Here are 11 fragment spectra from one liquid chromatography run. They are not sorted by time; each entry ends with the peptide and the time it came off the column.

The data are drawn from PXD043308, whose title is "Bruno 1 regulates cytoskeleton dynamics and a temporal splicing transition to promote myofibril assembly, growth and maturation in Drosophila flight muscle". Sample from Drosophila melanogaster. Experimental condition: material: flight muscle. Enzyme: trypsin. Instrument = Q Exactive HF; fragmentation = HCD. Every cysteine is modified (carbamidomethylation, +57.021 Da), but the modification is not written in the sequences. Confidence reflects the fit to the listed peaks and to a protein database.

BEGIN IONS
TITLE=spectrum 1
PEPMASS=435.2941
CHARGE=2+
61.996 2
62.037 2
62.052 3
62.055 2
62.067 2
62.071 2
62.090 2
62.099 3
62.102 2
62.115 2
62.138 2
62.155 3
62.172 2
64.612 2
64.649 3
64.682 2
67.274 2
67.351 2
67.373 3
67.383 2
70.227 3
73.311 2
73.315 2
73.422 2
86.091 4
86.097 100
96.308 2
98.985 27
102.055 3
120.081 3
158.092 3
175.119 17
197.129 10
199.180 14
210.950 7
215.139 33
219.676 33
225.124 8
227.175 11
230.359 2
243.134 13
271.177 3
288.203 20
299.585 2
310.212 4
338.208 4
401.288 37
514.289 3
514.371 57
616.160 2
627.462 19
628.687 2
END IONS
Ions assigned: 175.12 = y1 +R, 288.20 = y2 +L, 401.29 = y3 +I, 514.37 = y4 +L, 627.46 = y5 +I, 243.13 = b2 +EL, 158.09 = y1-NH3, 271.18 = y2-NH3, 225.12 = b2-H2O, 338.21 = b3-H2O, 102.06 = a1, 215.14 = a2, 199.18 = internal-LI-CO, 227.18 = internal-LI, 86.10 = immonium L/I
Ranked matches: {"ELILILR": "90%"}
RT: 59.5 min

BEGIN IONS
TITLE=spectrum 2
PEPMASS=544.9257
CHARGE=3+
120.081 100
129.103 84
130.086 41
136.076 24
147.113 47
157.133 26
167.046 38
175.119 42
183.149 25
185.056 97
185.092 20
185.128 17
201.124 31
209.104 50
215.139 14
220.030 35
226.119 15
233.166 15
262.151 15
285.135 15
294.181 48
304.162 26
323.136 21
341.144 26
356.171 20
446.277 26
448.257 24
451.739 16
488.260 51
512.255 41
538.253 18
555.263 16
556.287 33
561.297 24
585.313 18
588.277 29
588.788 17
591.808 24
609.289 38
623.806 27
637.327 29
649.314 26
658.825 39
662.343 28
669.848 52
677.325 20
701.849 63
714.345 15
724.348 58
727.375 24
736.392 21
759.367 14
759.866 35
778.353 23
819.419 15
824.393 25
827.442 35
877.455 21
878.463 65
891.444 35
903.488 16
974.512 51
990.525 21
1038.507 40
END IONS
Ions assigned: 175.12 = y1 +R, 262.15 = y2 +S, 446.28 = y4 +AI, 561.30 = y5 +D, 662.34 = y6 +T, 677.33 = b5, 824.39 = b6 +F, 215.14 = a2, 120.08 = immonium F, 136.08 = immonium Y
Ranked matches: {"ELRDYFM[Oxidation]TDAISR": "99%"}
RT: 51.8 min

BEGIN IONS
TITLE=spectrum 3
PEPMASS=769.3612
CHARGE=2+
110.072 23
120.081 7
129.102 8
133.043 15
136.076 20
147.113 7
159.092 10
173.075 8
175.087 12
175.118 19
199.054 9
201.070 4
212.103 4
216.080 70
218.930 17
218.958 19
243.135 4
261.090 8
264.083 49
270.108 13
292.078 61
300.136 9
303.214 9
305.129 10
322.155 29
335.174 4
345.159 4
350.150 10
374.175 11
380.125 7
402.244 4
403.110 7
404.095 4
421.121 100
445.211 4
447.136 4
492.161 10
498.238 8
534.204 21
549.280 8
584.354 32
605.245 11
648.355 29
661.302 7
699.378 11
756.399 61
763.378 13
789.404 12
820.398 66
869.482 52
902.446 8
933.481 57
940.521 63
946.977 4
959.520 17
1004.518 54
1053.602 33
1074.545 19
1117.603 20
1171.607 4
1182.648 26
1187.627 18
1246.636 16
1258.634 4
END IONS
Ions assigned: 175.12 = y1 +R, 402.24 = y3 +NI, 549.28 = y4 +M[Oxidation], 648.36 = y5 +V, 763.38 = y6 +D, 820.40 = y7 +G, 933.48 = y8 +L, 1004.52 = y9 +A, 1117.60 = y10 +L, 1246.64 = y11 +E, 292.08 = b2 +CM, 421.12 = b3 +E, 534.20 = b4 +L, 605.25 = b5 +A, 584.35 = y5-CH4SO, 699.38 = y6-CH4SO, 756.40 = y7-CH4SO, 869.48 = y8-CH4SO, 940.52 = y9-CH4SO, 1053.60 = y10-CH4SO, 1182.65 = y11-CH4SO, 403.11 = b3-H2O, 133.04 = a1, 264.08 = a2, 243.14 = internal-EL, 261.09 = internal-ME, 374.18 = internal-MEL, 445.21 = internal-MELA
Ranked matches: {"CMELALGDVM[Oxidation]NIR": "99%"}
RT: 59.0 min

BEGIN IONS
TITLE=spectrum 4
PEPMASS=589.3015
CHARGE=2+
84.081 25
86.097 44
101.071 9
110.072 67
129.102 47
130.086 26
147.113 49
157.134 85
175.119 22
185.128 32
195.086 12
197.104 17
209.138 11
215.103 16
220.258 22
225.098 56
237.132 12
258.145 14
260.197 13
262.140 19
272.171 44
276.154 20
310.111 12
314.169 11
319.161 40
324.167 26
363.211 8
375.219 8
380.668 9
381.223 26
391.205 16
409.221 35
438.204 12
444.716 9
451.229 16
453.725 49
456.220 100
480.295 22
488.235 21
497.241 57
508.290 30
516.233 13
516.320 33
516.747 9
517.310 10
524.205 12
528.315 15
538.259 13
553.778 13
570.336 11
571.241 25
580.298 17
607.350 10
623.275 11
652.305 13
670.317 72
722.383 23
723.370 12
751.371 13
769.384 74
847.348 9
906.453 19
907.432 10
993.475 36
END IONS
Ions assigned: 147.11 = y1 +K, 262.14 = y2 +D, 319.16 = y3 +G, 456.22 = y4 +H, 670.32 = y6 +VD, 769.38 = y7 +V, 453.73 = y8++ +H, 993.48 = y9 +S, 497.24 = y9++, 553.78 = y10++ +L, 185.13 = b2 +AL, 409.22 = b4 +SH, 508.29 = b5 +V, 607.35 = b6 +V, 722.38 = b7 +D, 129.10 = y1-H2O, 130.09 = y1-NH3, 652.31 = y6-H2O, 751.37 = y7-H2O, 444.72 = y8-H2O++, 488.24 = y9-H2O++, 391.21 = b4-H2O, 157.13 = a2, 381.22 = a4, 480.30 = a5, 580.30 = precursor-H2O++, 195.09 = internal-HG, 197.10 = internal-SH-CO, 215.10 = internal-VD, 225.10 = internal-SH, 314.17 = internal-VVD, 324.17 = internal-SHV, 451.23 = internal-HVVD, 84.08 = immonium K-NH3, 86.10 = immonium L/I, 110.07 = immonium H
Ranked matches: {"ALSHVVDHGDK": "99%"}
RT: 18.2 min

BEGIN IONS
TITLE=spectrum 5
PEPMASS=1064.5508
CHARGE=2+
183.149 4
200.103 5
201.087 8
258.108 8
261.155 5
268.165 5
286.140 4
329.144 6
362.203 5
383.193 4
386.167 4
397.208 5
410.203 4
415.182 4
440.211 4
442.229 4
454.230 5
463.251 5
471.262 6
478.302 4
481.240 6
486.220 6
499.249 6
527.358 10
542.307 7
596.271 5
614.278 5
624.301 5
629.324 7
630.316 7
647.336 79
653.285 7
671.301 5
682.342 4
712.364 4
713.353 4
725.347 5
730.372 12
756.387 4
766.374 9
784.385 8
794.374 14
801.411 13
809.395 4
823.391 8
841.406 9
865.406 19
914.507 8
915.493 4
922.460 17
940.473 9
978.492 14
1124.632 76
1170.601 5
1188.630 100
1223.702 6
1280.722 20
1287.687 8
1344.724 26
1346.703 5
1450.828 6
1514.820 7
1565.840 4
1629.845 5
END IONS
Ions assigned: 261.16 = y2 +NK, 362.20 = y3 +T, 463.25 = y4 +T, 647.34 = y6 +PS, 794.37 = y7 +M[Oxidation], 865.41 = y8 +A, 978.49 = y9 +I, 1188.63 = y11 +PI, 1287.69 = y12 +V, 1344.72 = y13 +G, 1514.82 = y15 +GL, 1629.85 = y16 +D, 200.10 = b3 +GAA, 329.14 = b4 +E, 386.17 = b5 +G, 499.25 = b6 +L, 614.28 = b7 +D, 671.30 = b8 +G, 784.39 = b9 +L, 841.41 = b10 +G, 940.47 = b11 +V, 629.32 = y6-H2O, 630.32 = y6-NH3, 730.37 = y7-CH4SO, 801.41 = y8-CH4SO, 1124.63 = y11-CH4SO, 1223.70 = y12-CH4SO, 1280.72 = y13-CH4SO, 1450.83 = y15-CH4SO, 481.24 = b6-H2O, 596.27 = b7-H2O, 653.29 = b8-H2O, 766.37 = b9-H2O, 823.39 = b10-H2O, 922.46 = b11-H2O, 756.39 = a9, 201.09 = internal-AE, 258.11 = internal-AEG, 286.14 = internal-GLD, 415.18 = internal-EGLD
Ranked matches: {"GAAEGLDGLGVPIIAM[Oxidation]PSTTNK": "99%"}
RT: 63.3 min

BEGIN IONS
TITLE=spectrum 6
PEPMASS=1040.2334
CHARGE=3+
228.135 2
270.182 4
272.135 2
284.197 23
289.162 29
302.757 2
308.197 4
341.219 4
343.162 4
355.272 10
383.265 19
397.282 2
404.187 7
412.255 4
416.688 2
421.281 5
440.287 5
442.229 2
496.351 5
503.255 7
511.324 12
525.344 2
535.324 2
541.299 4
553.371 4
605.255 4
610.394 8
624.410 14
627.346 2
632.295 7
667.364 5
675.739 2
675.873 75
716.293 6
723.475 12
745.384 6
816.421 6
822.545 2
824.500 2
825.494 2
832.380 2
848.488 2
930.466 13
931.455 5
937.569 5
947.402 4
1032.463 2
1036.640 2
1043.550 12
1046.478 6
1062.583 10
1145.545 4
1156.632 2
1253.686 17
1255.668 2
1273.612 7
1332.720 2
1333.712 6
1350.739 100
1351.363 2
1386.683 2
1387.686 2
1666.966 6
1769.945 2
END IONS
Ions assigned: 289.16 = y2 +NR, 404.19 = y3 +D, 503.26 = y4 +V, 632.30 = y5 +E, 745.38 = y6 +L, 816.42 = y7 +A, 930.47 = y8 +N, 1043.55 = y9 +L, 1156.63 = y10 +I, 1253.69 = y11 +P, 627.35 = y11++, 1350.74 = y12 +P, 675.87 = y12++, 284.20 = b3 +IVA, 383.27 = b4 +V, 496.35 = b5 +I, 553.37 = b6 +G, 624.41 = b7 +A, 723.48 = b8 +V, 822.55 = b9 +V, 937.57 = b10 +D, 1036.64 = b11 +V, 272.14 = y2-NH3, 1332.72 = y12-H2O, 1333.71 = y12-NH3, 667.36 = y12-NH3++, 355.27 = a4, 228.14 = internal-VQ, 270.18 = internal-VAV, 308.20 = internal-LPP, 341.22 = internal-ILN, 343.16 = internal-DVQ, 412.26 = internal-ILNA, 421.28 = internal-LPPI, 442.23 = internal-VDVQ, 535.32 = internal-PPILN
Ranked matches: {"IVAVIGAVVDVQFDDNLPPILNALEVDNR": "99%"}
RT: 104.7 min

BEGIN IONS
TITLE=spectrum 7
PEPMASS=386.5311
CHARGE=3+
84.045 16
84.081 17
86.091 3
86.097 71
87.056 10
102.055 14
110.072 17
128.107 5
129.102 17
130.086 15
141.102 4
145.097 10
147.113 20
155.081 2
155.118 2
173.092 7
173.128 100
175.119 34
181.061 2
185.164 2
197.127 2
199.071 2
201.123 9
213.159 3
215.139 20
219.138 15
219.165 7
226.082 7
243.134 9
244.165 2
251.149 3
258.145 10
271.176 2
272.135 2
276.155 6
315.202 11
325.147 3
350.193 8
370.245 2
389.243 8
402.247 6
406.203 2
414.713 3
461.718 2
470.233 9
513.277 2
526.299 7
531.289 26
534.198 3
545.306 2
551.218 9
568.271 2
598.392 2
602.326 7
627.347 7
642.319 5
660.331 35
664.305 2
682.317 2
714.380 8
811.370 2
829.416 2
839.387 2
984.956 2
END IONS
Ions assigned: 147.11 = y1 +K, 276.16 = y2 +E, 389.24 = y3 +I, 526.30 = y4 +H, 627.35 = y5 +T, 714.38 = y6 +S, 414.71 = y7++ +N, 201.12 = b2 +SL, 129.10 = y1-H2O, 130.09 = y1-NH3, 258.15 = y2-H2O, 406.20 = y7-NH3++, 470.23 = y8-H2O++, 173.13 = a2, 215.14 = internal-LE-CO, 243.13 = internal-LE, 251.15 = internal-HI, 84.05 = immonium E-H2O, 84.08 = immonium K-NH3, 86.10 = immonium L/I, 87.06 = immonium N, 102.06 = immonium E, 110.07 = immonium H
Ranked matches: {"SLENSTHIEK": "99%"}
RT: 25.4 min

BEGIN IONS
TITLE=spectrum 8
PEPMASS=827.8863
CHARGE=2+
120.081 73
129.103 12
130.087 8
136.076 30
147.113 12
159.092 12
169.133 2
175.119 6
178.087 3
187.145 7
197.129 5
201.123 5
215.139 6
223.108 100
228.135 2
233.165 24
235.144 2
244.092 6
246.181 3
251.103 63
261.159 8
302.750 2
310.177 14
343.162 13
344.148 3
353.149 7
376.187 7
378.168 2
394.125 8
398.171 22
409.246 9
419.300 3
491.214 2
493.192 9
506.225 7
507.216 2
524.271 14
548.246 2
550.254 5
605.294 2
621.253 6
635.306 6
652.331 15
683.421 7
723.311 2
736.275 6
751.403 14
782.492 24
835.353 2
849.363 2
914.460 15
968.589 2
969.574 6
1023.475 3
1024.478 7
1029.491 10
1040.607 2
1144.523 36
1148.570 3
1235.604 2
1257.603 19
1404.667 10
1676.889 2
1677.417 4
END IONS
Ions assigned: 147.11 = y1 +K, 310.18 = y2 +Y, 409.25 = y3 +V, 524.27 = y4 +D, 652.33 = y5 +Q, 751.40 = y6 +V, 914.46 = y7 +Y, 1029.49 = y8 +D, 1144.52 = y9 +D, 1257.60 = y10 +L, 1404.67 = y11 +F, 251.10 = b2 +SY, 398.17 = b3 +F, 129.10 = y1-H2O, 130.09 = y1-NH3, 635.31 = y5-NH3, 223.11 = a2, 228.14 = internal-VQ, 233.17 = internal-FL-CO, 244.09 = internal-QD, 261.16 = internal-FL, 343.16 = internal-VQD, 344.15 = internal-LDD, 376.19 = internal-FLD, 378.17 = internal-DYV, 394.13 = internal-DDY, 491.21 = internal-FLDD, 493.19 = internal-DDYV, 506.23 = internal-DYVQ, 120.08 = immonium F, 136.08 = immonium Y
Ranked matches: {"SYFLDDYVQDVYK": "99%"}
RT: 66.6 min

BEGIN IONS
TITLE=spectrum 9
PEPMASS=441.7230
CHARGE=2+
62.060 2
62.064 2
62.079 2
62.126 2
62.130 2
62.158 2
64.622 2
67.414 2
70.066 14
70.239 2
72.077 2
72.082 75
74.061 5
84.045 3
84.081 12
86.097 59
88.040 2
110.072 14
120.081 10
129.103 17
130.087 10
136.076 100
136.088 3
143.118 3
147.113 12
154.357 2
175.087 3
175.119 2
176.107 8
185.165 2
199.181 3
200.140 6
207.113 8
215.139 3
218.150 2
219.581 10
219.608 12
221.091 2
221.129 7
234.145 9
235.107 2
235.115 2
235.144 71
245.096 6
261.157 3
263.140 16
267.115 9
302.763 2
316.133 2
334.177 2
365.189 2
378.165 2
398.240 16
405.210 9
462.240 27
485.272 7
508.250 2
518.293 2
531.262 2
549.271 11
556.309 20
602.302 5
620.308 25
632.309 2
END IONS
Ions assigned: 147.11 = y1 +K, 218.15 = y2 +A, 365.19 = y3 +M[Oxidation], 462.24 = y4 +P, 549.27 = y5 +S, 620.31 = y6 +A, 263.14 = b2 +VY, 334.18 = b3 +A, 129.10 = y1-H2O, 130.09 = y1-NH3, 200.14 = y2-H2O, 398.24 = y4-CH4SO, 485.27 = y5-CH4SO, 531.26 = y5-H2O, 556.31 = y6-CH4SO, 602.30 = y6-H2O, 235.14 = a2, 207.11 = internal-YA-CO, 235.11 = internal-YA, 245.10 = internal-PM[Oxidation], 316.13 = internal-PM[Oxidation]A, 70.07 = immonium P, 72.08 = immonium V, 84.08 = immonium K-NH3, 136.08 = immonium Y
Ranked matches: {"VYASPM[Oxidation]AK": "99%"}
RT: 19.9 min

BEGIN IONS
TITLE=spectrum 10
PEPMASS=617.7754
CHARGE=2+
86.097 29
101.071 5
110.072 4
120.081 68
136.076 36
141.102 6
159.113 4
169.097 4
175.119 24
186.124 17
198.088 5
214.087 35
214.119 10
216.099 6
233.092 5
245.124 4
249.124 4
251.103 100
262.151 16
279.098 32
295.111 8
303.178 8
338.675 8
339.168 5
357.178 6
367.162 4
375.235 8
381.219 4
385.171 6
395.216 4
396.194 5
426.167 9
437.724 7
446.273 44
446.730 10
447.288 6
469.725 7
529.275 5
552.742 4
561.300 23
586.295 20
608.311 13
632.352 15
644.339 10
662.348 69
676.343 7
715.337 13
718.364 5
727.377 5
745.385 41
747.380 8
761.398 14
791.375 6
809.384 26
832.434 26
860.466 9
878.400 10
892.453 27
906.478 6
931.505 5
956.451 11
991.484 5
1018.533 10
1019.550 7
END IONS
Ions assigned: 175.12 = y1 +R, 262.15 = y2 +S, 375.24 = y3 +I, 446.27 = y4 +A, 561.30 = y5 +D, 662.35 = y6 +T, 809.38 = y7 +M[Oxidation], 956.45 = y8 +F, 279.10 = b2 +DY, 426.17 = b3 +F, 245.12 = y2-NH3, 644.34 = y6-H2O, 745.39 = y7-CH4SO, 791.38 = y7-H2O, 396.19 = y7-H2O++, 892.45 = y8-CH4SO, 469.73 = y8-H2O++, 251.10 = a2, 295.11 = internal-FM[Oxidation], 86.10 = immonium L/I, 120.08 = immonium F, 136.08 = immonium Y
Ranked matches: {"DYFM[Oxidation]TDAISR": "99%"}
RT: 48.5 min

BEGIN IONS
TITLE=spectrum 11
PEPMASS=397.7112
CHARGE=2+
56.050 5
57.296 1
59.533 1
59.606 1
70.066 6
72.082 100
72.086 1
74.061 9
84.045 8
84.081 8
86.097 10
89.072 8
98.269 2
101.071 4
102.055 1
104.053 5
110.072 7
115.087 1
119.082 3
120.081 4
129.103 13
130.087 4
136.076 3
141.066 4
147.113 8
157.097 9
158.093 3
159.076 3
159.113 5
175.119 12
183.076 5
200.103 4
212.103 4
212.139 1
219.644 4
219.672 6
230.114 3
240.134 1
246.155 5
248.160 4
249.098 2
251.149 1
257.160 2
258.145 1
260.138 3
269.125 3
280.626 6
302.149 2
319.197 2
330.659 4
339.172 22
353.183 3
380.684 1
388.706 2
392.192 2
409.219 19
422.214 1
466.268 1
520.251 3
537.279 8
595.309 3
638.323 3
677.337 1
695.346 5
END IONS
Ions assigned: 175.12 = y1 +R, 246.16 = y2 +A, 409.22 = y3 +Y, 537.28 = y4 +Q, 638.32 = y5 +T, 695.35 = y6 +G, 157.10 = b2 +VG, 258.15 = b3 +T, 158.09 = y1-NH3, 392.19 = y3-NH3, 520.25 = y4-NH3, 677.34 = y6-H2O, 339.17 = y6-H2O++, 240.13 = b3-H2O, 129.10 = a2, 388.71 = precursor-H2O++, 141.07 = internal-GT-H2O, 159.08 = internal-GT, 212.10 = internal-TQ-H2O, 230.11 = internal-TQ, 72.08 = immonium V, 74.06 = immonium T, 84.05 = immonium Q-NH3, 101.07 = immonium Q, 136.08 = immonium Y
Ranked matches: {"VGTQYAR": "99%"}
RT: 19.2 min